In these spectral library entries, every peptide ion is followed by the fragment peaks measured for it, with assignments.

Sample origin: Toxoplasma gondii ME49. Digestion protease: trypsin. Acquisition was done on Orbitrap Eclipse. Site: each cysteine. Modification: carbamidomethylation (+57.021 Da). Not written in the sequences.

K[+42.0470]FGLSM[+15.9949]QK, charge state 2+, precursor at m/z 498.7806
84.080 68 Imm-K-17
86.096 7 Imm-L/I
101.070 12 Imm-Q
120.081 12 Imm-F
129.102 29 y1-18
130.086 11 y1-17
136.075 7
147.113 17 y1
175.119 9
203.118 13
231.150 12
257.161 7 y2-18
258.144 10 y2-17
267.116 27
294.658 10
295.111 14
316.166 8
430.207 23
437.246 22
458.269 7
466.783 100 p-64^2
469.245 34
488.324 10 b4
491.259 7
575.357 13 b5
588.311 20
615.348 11 y6-64
630.398 7
645.332 22
658.396 9 b6-64
679.346 19 y6
702.355 59
722.390 14 b6
762.415 21 y7-64
786.453 9 b7-64
826.417 32 y7
849.425 16
859.407 15
873.483 14
937.484 11
Reliability: 90%

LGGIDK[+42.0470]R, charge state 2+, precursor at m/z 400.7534
84.081 2
86.096 43 Imm-L/I
100.112 1
112.087 8 Imm-R-17
143.118 6 a2
143.155 2
143.598 3
171.113 8 b2
173.134 100
175.119 12 y1
189.160 3
222.135 3
228.135 6 b3
230.648 4
286.188 4
304.188 2
313.225 3
315.701 8 y5^2
323.201 1
343.162 3 int(GGID)
344.212 18 y6^2
345.262 6 y2
383.236 7
383.728 1
391.749 6 p-18^2
392.241 6 p-17^2
443.262 6 y3-17
456.247 3 b5
474.294 2
531.315 5
556.347 1 y4-17
570.362 2
613.368 7 y5-17
626.388 3 b6
627.383 7
628.343 2
644.398 13
645.394 1
670.389 21 y6-17
687.416 2 y6
Reliability: 90%